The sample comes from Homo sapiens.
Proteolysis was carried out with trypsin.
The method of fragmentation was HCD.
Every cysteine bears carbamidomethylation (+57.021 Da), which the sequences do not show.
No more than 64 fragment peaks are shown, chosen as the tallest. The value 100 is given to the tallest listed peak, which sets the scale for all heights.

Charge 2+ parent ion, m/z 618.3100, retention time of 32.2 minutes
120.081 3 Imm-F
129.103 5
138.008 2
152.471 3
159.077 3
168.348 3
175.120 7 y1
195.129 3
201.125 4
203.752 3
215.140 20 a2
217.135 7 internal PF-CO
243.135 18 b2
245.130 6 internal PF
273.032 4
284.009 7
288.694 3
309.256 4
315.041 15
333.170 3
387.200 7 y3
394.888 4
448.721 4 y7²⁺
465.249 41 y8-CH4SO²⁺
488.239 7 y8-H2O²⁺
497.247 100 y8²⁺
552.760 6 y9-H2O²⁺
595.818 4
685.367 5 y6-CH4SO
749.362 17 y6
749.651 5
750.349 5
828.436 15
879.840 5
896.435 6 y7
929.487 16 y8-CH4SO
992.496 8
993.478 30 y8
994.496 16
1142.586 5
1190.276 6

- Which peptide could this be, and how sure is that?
  LEPFSM(+15.99)KPDR
Estimated confidence: 98%
Also possible: none close

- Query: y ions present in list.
  y1, y3, y6, y7 and y8.

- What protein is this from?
  BLOC-1-related complex subunit 5 (BORCS5, Q969J3), residues 183 to 192.